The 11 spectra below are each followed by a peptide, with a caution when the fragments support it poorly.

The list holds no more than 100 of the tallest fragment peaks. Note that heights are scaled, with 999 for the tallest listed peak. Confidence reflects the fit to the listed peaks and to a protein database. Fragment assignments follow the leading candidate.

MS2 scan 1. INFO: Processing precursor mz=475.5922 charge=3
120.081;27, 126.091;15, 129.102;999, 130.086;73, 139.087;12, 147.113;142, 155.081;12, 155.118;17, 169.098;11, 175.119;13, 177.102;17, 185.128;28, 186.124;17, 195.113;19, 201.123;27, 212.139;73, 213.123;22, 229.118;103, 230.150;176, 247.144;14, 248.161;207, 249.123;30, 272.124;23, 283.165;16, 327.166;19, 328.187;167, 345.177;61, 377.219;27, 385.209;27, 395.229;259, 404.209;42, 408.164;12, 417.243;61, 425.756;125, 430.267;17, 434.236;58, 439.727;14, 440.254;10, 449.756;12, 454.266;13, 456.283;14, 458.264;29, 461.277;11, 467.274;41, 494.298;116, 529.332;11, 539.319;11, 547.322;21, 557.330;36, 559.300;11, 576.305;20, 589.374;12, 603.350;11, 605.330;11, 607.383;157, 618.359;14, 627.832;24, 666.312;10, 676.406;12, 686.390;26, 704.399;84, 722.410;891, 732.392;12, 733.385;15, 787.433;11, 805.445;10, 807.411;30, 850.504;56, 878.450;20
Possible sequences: no confident match

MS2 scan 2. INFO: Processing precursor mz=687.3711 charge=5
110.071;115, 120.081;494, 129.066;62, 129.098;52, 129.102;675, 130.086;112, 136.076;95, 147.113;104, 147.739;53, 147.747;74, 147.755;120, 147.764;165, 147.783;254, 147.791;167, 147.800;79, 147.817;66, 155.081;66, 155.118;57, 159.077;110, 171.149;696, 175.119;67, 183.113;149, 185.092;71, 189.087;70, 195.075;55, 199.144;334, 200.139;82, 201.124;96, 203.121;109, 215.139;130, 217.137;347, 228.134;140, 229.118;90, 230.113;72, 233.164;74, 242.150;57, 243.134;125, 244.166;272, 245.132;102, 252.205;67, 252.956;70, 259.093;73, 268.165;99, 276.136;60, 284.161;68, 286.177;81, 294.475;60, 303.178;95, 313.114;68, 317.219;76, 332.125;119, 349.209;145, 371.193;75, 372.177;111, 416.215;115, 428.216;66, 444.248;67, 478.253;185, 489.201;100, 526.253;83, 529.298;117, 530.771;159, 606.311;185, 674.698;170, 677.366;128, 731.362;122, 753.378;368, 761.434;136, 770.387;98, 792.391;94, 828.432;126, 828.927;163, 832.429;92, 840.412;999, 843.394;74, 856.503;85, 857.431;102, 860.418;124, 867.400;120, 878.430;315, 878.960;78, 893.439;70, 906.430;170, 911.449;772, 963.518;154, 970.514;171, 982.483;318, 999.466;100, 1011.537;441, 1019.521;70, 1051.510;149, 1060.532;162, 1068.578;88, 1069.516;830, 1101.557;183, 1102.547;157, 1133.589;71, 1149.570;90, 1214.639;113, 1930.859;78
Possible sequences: unknown

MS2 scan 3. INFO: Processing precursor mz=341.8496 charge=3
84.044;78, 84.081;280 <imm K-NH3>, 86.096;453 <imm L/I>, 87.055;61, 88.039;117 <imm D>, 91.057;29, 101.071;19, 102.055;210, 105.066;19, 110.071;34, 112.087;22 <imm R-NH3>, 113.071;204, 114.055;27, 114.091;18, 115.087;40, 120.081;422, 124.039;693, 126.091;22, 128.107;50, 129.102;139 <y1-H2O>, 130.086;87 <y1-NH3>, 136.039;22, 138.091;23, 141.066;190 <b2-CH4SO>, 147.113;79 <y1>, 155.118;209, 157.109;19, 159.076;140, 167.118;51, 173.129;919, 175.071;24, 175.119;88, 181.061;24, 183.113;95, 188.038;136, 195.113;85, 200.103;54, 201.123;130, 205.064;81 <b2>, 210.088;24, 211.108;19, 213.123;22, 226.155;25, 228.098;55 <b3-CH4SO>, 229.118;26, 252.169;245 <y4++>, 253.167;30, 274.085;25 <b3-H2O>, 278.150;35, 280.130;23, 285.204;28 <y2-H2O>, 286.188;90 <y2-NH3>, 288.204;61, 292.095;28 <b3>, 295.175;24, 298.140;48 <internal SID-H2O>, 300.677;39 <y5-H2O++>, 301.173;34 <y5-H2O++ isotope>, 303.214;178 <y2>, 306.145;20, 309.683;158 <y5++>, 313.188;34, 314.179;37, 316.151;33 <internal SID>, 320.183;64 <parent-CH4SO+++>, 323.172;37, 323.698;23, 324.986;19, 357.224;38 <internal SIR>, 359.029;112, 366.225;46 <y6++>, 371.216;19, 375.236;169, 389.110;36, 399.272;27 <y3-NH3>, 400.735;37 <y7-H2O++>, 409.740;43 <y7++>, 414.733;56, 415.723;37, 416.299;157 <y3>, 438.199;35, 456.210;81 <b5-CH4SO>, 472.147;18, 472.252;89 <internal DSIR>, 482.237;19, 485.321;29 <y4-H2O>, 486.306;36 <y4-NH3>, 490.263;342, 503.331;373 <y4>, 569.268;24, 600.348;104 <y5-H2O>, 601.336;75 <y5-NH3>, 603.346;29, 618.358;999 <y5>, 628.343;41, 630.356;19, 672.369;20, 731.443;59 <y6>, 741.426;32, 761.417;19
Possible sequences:
1) GM[+15.9949]SIDSIRK with an M+1 precursor [0.99]

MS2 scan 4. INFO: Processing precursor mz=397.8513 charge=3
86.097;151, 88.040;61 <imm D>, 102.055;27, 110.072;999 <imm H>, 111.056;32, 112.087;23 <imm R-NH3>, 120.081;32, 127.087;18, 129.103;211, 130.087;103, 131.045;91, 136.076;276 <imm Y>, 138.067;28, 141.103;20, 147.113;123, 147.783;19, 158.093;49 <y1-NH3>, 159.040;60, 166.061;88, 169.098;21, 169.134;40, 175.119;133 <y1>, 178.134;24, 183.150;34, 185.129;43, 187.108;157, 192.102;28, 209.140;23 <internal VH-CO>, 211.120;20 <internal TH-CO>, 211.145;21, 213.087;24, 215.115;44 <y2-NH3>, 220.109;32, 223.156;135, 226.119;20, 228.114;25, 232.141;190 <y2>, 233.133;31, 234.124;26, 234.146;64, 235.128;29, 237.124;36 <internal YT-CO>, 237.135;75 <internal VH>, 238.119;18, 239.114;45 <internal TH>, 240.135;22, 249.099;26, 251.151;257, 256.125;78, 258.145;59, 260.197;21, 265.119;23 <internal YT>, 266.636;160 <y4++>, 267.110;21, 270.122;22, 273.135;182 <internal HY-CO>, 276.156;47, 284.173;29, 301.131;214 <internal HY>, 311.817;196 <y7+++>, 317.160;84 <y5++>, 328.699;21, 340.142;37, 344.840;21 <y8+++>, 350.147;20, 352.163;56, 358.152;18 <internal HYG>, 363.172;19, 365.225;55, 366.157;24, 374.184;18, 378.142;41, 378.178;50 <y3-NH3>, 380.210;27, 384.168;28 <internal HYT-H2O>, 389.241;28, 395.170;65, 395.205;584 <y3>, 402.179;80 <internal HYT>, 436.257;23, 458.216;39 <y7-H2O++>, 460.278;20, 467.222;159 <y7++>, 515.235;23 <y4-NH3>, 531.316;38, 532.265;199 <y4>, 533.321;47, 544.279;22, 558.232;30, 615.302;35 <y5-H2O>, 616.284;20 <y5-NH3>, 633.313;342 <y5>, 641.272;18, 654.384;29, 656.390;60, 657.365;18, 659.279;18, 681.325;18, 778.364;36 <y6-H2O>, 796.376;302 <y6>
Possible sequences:
1) [+42.0106]-DVHYTHYGR with an M+2 precursor [0.90]

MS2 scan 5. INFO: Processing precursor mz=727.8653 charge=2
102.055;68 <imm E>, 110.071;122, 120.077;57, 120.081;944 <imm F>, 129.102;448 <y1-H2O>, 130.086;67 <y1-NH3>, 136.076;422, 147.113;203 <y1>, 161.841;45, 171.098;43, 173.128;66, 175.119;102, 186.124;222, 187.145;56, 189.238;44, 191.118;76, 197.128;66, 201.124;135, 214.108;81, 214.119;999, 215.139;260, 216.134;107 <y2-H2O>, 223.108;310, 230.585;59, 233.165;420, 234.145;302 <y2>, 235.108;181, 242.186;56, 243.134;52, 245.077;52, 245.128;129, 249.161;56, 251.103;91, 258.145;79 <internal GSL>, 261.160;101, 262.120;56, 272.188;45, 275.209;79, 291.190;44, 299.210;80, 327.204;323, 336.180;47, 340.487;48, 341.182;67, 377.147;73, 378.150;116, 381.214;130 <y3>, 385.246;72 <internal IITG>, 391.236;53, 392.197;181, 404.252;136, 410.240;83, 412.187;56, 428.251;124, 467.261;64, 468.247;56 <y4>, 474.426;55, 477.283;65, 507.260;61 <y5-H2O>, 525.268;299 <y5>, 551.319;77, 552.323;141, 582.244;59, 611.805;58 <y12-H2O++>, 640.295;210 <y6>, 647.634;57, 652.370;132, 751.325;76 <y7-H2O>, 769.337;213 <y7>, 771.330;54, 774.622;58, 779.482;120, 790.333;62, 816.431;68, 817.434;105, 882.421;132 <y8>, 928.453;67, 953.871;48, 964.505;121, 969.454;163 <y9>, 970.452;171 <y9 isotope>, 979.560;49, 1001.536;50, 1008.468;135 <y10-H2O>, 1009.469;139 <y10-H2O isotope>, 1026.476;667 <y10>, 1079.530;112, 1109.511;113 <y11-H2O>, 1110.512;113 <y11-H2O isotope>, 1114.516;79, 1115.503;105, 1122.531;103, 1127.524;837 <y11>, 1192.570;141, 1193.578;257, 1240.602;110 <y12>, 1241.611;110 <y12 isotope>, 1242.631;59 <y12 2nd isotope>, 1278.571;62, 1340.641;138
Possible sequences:
1) [+42.0106]-GIITGSLEDGSFSK with an M+2 precursor [0.99]

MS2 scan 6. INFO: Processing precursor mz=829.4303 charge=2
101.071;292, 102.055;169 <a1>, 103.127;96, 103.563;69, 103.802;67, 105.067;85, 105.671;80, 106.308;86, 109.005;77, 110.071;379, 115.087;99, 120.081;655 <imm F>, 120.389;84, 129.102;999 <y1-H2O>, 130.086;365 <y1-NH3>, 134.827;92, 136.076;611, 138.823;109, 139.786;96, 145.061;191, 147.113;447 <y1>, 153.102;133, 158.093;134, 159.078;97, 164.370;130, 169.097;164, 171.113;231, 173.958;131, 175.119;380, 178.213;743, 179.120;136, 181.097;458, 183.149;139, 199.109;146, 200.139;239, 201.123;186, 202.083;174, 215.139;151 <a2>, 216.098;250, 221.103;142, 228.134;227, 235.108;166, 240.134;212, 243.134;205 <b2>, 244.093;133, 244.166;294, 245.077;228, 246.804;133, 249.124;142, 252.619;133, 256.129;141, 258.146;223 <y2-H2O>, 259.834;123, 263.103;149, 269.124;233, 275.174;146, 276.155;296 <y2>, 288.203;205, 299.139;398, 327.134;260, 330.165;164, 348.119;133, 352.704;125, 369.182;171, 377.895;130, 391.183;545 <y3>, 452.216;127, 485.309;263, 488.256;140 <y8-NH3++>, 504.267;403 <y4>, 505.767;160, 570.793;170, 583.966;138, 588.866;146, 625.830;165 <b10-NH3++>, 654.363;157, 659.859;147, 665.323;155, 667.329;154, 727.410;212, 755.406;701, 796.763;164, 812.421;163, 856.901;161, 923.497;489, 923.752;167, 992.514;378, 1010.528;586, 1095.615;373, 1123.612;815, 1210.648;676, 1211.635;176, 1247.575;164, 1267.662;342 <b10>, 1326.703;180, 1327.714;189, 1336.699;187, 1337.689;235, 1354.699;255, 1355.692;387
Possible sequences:
1) [+42.0106]-SLKKS[+79.9663]IDFLLN[+0.9840]EK [0.95]

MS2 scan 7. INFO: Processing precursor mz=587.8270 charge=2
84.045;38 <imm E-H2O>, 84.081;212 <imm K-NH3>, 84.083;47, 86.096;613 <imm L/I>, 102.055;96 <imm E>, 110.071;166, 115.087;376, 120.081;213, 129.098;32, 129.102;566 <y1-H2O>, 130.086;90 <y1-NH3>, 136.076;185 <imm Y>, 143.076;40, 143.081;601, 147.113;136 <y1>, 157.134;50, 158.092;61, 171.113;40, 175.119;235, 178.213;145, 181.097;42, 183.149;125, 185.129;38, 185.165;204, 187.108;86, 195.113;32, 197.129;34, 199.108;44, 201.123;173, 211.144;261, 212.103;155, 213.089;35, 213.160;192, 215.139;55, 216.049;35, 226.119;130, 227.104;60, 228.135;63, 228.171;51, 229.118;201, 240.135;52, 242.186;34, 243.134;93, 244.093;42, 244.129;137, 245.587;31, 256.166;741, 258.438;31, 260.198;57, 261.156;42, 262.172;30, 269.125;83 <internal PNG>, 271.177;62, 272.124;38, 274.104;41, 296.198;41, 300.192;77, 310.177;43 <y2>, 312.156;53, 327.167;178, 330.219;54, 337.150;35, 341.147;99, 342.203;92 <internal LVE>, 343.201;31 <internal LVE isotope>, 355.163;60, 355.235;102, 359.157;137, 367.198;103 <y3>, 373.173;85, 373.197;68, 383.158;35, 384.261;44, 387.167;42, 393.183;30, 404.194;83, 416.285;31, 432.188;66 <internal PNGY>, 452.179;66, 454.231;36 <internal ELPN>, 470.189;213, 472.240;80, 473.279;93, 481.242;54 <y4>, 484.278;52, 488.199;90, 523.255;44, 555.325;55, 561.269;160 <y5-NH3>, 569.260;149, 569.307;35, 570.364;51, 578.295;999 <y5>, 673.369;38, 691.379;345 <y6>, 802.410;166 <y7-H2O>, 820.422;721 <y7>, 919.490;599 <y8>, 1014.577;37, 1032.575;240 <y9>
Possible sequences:
1) [+42.0106]-VLVELPNGYK with an M+1 precursor [0.90]

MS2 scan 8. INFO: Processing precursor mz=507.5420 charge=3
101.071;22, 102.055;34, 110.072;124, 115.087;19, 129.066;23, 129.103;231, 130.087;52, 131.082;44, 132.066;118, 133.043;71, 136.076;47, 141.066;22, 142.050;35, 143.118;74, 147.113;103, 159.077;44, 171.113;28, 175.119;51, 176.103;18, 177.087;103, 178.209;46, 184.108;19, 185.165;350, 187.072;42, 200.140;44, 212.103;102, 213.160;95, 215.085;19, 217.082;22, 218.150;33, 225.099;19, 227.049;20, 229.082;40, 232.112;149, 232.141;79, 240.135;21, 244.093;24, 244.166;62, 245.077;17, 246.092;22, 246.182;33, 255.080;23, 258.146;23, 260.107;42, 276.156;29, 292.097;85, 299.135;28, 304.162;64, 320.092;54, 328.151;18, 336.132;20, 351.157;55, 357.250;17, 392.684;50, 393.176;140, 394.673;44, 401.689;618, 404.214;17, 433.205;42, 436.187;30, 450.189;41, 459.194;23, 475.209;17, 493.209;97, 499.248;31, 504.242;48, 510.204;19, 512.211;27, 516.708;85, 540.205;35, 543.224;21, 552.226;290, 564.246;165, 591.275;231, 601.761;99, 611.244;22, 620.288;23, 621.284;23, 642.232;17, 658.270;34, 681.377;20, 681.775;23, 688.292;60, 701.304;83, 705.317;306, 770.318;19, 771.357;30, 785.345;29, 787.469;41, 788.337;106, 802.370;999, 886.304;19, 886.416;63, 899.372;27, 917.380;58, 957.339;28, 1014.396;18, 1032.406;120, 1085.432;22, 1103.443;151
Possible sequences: not identified

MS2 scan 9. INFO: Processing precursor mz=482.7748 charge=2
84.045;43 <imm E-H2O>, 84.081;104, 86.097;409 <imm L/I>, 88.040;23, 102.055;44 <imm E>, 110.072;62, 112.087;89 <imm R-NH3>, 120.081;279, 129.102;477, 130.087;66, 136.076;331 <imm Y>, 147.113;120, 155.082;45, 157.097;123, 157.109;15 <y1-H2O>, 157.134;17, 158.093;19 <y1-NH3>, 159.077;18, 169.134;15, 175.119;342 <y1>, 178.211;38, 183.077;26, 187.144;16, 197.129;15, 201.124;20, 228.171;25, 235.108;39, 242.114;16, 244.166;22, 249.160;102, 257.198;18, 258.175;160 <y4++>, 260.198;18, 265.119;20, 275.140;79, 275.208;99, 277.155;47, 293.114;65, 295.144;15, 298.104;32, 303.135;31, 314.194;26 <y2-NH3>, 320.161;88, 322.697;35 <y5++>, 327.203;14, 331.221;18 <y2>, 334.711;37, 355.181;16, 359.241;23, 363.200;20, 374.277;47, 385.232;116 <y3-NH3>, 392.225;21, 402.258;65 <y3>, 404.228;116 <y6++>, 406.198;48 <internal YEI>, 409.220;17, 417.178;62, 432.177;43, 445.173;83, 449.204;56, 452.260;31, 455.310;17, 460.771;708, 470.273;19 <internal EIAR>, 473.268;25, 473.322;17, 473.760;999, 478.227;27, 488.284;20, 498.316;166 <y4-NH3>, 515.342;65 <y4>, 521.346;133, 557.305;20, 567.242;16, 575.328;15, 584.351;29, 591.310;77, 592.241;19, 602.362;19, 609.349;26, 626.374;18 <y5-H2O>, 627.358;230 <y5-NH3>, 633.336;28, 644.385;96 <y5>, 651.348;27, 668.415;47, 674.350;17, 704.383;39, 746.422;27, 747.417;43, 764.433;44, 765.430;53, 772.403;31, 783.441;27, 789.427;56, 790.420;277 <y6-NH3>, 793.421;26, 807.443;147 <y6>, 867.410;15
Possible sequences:
1) [+42.0106]-LYEIARR with an M+2 precursor [0.90]

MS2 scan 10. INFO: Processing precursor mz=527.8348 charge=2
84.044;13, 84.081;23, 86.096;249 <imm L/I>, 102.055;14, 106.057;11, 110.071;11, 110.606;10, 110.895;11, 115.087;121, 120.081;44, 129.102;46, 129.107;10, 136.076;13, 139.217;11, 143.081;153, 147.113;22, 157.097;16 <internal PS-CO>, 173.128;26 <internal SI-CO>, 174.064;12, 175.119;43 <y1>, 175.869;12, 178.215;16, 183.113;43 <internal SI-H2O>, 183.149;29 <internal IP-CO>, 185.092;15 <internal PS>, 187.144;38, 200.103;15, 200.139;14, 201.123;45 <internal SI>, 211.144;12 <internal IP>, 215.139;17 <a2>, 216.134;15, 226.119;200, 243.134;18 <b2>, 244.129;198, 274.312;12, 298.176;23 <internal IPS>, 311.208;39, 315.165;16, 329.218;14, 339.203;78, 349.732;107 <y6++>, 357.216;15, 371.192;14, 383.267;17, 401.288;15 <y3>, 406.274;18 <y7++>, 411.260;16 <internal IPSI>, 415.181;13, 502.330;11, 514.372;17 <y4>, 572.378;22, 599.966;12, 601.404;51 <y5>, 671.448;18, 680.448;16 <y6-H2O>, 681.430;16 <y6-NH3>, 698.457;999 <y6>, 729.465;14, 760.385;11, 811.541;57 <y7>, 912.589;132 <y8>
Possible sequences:
1) [+42.0106]-VTIPSIILR with an M+1 precursor [0.90]

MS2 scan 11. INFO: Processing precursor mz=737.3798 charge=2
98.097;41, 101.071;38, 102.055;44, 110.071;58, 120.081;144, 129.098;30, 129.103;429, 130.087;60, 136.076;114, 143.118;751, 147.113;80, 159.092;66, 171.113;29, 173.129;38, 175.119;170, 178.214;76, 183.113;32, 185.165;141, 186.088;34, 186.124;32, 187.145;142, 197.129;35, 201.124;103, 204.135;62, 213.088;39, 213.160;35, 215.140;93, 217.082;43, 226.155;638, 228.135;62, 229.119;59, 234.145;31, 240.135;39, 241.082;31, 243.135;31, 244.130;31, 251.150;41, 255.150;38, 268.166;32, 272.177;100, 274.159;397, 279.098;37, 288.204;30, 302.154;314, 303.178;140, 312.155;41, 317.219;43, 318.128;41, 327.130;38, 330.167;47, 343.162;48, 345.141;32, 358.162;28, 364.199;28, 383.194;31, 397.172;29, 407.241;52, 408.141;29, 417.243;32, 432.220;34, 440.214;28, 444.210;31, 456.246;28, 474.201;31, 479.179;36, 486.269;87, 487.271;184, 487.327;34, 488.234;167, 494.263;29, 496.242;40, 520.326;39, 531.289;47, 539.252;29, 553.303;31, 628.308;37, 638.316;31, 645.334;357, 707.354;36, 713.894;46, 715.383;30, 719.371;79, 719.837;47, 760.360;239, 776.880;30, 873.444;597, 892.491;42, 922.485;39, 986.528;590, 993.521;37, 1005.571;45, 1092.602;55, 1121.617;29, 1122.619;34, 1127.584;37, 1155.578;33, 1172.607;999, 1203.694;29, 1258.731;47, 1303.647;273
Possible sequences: no reliable match

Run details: The material is from Borreliella burgdorferi. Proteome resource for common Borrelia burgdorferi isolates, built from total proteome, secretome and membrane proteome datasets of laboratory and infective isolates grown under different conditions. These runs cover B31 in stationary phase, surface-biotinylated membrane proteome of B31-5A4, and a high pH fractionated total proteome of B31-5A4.